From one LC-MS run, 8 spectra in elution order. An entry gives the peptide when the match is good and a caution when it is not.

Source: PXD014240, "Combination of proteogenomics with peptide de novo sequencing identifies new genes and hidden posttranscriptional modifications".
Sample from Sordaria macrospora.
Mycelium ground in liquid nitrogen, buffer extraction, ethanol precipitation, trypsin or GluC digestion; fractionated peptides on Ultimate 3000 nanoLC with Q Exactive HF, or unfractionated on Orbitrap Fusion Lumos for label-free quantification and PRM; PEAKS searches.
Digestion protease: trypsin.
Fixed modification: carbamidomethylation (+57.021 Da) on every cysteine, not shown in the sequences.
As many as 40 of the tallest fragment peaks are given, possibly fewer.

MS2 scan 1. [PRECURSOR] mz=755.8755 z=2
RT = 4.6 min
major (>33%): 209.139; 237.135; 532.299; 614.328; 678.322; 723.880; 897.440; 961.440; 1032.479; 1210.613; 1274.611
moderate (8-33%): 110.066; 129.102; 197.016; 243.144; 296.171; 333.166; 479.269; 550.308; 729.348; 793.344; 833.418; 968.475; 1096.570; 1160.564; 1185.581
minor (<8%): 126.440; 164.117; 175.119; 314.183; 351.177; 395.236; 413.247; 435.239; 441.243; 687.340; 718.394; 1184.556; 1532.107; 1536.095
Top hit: HVNKAPAN[+0.9840]GGELM[+15.9949]R
Estimated confidence: almost certain, 99%
Ions assigned:
175.119	y1
435.239	y3
678.322	y6
793.344	y7
961.440	y9
1032.479	y10
1160.564	y11
1274.611	y12
687.340	y13(2+)
237.135	b2
351.177	b3
479.269	b4
550.308	b5
718.394	b7
833.418	b8
614.328	y6-CH4SO
729.348	y7-CH4SO
897.440	y9-CH4SO
968.475	y10-CH4SO
1096.570	y11-CH4SO
1210.613	y12-CH4SO
333.166	b3-H2O
532.299	b5-H2O
209.139	a2
243.144	NK internal
314.183	NKA internal
413.247	VNKA internal

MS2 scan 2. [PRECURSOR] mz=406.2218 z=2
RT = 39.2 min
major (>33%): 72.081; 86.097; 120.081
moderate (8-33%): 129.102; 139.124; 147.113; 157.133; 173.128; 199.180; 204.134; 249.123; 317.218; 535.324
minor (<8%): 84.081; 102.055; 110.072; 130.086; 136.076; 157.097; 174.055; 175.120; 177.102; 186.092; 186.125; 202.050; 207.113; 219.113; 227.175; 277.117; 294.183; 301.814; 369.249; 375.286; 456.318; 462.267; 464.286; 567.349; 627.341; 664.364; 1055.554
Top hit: FEAFLGK
Estimated confidence: almost certain, 99%
Ions assigned:
147.113	y1
204.134	y2
317.218	y3
464.286	y4
535.324	y5
664.364	y6
277.117	b2
129.102	y1-H2O
130.086	y1-NH3
186.125	y2-H2O
249.123	a2
219.113	AF internal
84.081	Imm-K-NH3
86.097	Imm-L/I
102.055	Imm-E
120.081	Imm-F

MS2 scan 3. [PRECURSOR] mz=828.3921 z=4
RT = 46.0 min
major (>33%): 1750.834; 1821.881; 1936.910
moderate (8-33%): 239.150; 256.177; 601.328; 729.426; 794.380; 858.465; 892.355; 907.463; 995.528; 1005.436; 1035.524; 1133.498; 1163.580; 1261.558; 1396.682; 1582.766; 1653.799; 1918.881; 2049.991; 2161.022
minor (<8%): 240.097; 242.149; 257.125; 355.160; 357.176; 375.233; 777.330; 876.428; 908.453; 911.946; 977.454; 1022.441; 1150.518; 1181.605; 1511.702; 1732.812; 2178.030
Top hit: VRPS[+79.9663]QEDLQQIDAPAADNTWHEKPELSR
Estimated confidence: highly likely, 95%
Ions assigned:
375.233	y3
601.328	y5
729.426	y6
858.465	y7
995.528	y8
1181.605	y9
1396.682	y11
1511.702	y12
1582.766	y13
1653.799	y14
1750.834	y15
1821.881	y16
1936.910	y17
2049.991	y18
2178.030	y19
256.177	b2
777.330	b6
892.355	b7
1005.436	b8
1133.498	b9
1261.558	b10
1918.881	y17-H2O
2161.022	y19-NH3
239.150	b2-NH3
794.380	b7-H3PO4
907.463	b8-H3PO4
1035.524	b9-H3PO4
1163.580	b10-H3PO4
242.149	LQ internal
257.125	QQ internal
355.160	DAPA internal
357.176	DLQ internal

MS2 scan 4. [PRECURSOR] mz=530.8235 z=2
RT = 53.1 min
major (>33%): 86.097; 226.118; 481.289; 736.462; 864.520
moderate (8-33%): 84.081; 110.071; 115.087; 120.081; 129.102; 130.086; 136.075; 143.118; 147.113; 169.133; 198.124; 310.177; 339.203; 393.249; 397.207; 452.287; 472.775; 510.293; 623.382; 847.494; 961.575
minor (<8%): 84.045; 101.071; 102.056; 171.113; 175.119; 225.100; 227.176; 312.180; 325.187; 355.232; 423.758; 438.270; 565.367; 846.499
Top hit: VPQLLISYK
Estimated confidence: almost certain, 99%
Ions assigned:
147.113	y1
310.177	y2
397.207	y3
510.293	y4
623.382	y5
736.462	y6
864.520	y7
961.575	y8
481.289	y8(2+)
325.187	b3
438.270	b4
129.102	y1-H2O
130.086	y1-NH3
846.499	y7-H2O
847.494	y7-NH3
423.758	y7-H2O(2+)
472.775	y8-NH3(2+)
169.133	a2
198.124	PQ-CO internal
226.118	PQ internal
227.176	LL internal
339.203	PQL internal
355.232	QLL internal
452.287	PQLL internal
565.367	PQLLI internal
84.045	Imm-Q-NH3
84.081	Imm-K-NH3
86.097	Imm-L/I
101.071	Imm-Q
136.075	Imm-Y

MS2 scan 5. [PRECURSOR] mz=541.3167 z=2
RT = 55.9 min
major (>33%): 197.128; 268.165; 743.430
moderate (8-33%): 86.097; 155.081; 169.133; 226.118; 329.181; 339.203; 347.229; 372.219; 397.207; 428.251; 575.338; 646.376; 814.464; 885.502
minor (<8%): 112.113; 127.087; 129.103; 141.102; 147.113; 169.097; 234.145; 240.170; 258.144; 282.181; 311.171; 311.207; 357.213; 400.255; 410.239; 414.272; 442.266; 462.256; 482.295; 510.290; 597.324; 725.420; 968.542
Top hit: [+26.0157]-LGAAPALDLSK
Estimated confidence: more likely than not, 80%
Ions assigned:
147.113	y1
234.145	y2
347.229	y3
462.256	y4
575.338	y5
646.376	y6
743.430	y7
372.219	y7(2+)
814.464	y8
885.502	y9
197.128	b2
268.165	b3
339.203	b4
129.103	y1-H2O
725.420	y7-H2O
112.113	a1
169.133	a2
240.170	a3
311.207	a4
141.102	AP-CO internal
169.097	AP internal
282.181	PAL internal
311.171	AAPA internal
397.207	PALD internal
510.290	PALDL internal
597.324	PALDLS internal
86.097	Imm-L/I

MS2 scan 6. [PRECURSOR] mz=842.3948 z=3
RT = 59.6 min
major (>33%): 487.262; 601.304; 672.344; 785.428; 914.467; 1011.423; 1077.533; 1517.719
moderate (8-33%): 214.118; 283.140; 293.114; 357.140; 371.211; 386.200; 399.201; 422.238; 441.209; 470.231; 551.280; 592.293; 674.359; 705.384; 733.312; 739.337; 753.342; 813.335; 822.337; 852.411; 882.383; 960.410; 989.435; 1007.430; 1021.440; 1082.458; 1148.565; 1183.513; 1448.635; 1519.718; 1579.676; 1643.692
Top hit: ADSTLSDGM[+15.9949]LPGSQAYELANPQSR selected as M+1
Estimated confidence: highly likely, 90%
Ions assigned:
487.262	y4
601.304	y5
672.344	y6
785.428	y7
914.467	y8
1077.533	y9
1148.565	y10
1517.719	y14
1007.430	b10
357.140	b4-H2O
470.231	b5-H2O
989.435	b10-H2O
283.140	ANP internal
293.114	YE internal
441.209	PGSQA internal

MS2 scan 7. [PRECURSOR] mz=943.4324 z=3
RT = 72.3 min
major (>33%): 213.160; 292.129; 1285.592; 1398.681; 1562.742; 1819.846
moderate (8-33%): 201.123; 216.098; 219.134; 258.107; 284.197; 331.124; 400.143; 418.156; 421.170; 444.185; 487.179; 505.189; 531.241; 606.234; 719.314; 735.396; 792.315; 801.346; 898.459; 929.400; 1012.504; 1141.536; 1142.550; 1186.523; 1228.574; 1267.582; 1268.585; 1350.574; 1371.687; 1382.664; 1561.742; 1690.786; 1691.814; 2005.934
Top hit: VIAWQHYNESGIYQEWTSSQSDIS
Estimated confidence: highly likely, 90%
Ions assigned:
219.134	y2
213.160	b2
284.197	b3
735.396	b6
898.459	b7
1012.504	b8
1141.536	b9
1228.574	b10
1285.592	b11
1398.681	b12
1561.742	b13
201.123	y2-H2O
531.241	y5-H2O
1267.582	b11-H2O
216.098	SQ internal
258.107	QE internal
292.129	YQ internal
331.124	NES internal
418.156	SQSD internal
421.170	YQE internal
444.185	QEW internal
1268.585	b11-H2O isotope

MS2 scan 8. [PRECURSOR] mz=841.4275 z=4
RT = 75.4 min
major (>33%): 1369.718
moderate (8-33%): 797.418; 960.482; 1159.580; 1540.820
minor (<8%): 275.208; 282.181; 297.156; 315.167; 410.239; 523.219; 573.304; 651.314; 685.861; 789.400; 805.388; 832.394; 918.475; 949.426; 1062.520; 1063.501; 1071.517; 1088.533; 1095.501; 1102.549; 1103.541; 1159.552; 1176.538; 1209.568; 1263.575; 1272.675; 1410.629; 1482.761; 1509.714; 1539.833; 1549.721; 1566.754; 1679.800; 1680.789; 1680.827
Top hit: LSNPTWANHNQIFSNVGLPIAQYPYFDKK
Estimated confidence: highly likely, 90%
Ions assigned:
275.208	y2
797.418	y6
960.482	y7
1088.533	y8
1159.580	y9
1272.675	y10
1369.718	y11
1539.833	y13
315.167	b3
1263.575	b11
1071.517	y8-NH3
297.156	b3-H2O
282.181	PIA internal
410.239	PIAQ internal
523.219	PYFD internal
573.304	PIAQY internal
651.314	PYFDK internal